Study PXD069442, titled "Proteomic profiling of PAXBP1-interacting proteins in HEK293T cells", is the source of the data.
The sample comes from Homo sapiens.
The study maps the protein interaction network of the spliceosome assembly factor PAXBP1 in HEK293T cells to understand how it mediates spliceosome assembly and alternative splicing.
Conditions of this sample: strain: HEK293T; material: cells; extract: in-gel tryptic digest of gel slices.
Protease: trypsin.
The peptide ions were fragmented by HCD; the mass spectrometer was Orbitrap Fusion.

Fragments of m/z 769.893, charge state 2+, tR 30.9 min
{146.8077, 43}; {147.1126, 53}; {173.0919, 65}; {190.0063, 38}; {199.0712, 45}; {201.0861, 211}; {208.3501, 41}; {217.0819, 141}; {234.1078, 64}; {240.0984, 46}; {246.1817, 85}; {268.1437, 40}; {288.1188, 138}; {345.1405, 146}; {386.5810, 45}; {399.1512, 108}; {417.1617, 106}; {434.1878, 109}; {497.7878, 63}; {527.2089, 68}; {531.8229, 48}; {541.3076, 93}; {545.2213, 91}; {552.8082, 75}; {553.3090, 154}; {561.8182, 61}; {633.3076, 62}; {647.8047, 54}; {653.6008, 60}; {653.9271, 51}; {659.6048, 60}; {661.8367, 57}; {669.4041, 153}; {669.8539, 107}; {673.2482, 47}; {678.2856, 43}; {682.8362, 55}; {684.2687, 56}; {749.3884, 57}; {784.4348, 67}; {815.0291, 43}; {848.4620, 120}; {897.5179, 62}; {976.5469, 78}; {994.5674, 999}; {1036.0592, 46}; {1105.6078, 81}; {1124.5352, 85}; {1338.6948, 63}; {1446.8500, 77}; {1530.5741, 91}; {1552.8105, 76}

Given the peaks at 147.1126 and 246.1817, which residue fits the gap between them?
That is a gap of 99.0691, so it matches valine (V) (residue mass 99.0684).

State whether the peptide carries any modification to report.
The answer is no.

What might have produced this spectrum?
AESEQPLDKTGHVK, probability 99%

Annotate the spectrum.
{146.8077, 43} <unassigned>; {147.1126, 53} <y1>; {173.0919, 65} <a2>; {190.0063, 38} <unassigned>; {199.0712, 45} <internal ES-H2O>; {201.0861, 211} <b2>; {208.3501, 41} <unassigned>; {217.0819, 141} <internal ES>; {234.1078, 64} <unassigned>; {240.0984, 46} <unassigned>; {246.1817, 85} <y2>; {268.1437, 40} <unassigned>; {288.1188, 138} <b3>; {345.1405, 146} <internal SEQ>; {386.5810, 45} <unassigned>; {399.1512, 108} <b4-H2O>; {417.1617, 106} <b4>; {434.1878, 109} <unassigned>; {497.7878, 63} <y9^2>; {527.2089, 68} <b5-H2O>; {531.8229, 48} <unassigned>; {541.3076, 93} <y5>; {545.2213, 91} <b5>; {552.8082, 75} <y10-H2O^2>; {553.3090, 154} <y10-NH3^2>; {561.8182, 61} <y10^2>; {633.3076, 62} <unassigned>; {647.8047, 54} <unassigned>; {653.6008, 60} <unassigned>; {653.9271, 51} <unassigned>; {659.6048, 60} <unassigned>; {661.8367, 57} <unassigned>; {669.4041, 153} <y6>; {669.8539, 107} <y12^2>; {673.2482, 47} <unassigned>; {678.2856, 43} <unassigned>; {682.8362, 55} <unassigned>; {684.2687, 56} <unassigned>; {749.3884, 57} <unassigned>; {784.4348, 67} <y7>; {815.0291, 43} <unassigned>; {848.4620, 120} <unassigned>; {897.5179, 62} <y8>; {976.5469, 78} <y9-H2O>; {994.5674, 999} <y9>; {1036.0592, 46} <unassigned>; {1105.6078, 81} <y10-NH3>; {1124.5352, 85} <unassigned>; {1338.6948, 63} <y12>; {1446.8500, 77} <unassigned>; {1530.5741, 91} <unassigned>; {1552.8105, 76} <unassigned>

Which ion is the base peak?
The ion at m/z 994.5674 is y9, corresponding to the last 9 residues (PLDKTGHVK), charge 1+.

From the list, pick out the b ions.
b2, b3, b4 and b5.

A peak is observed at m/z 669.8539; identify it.
The signal at m/z 669.8539 is annotated y12^2: the last 12 residues (SEQPLDKTGHVK), charge 2+.

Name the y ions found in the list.
y1, y2, y5, y6, y7, y8, y9, y10 and y12.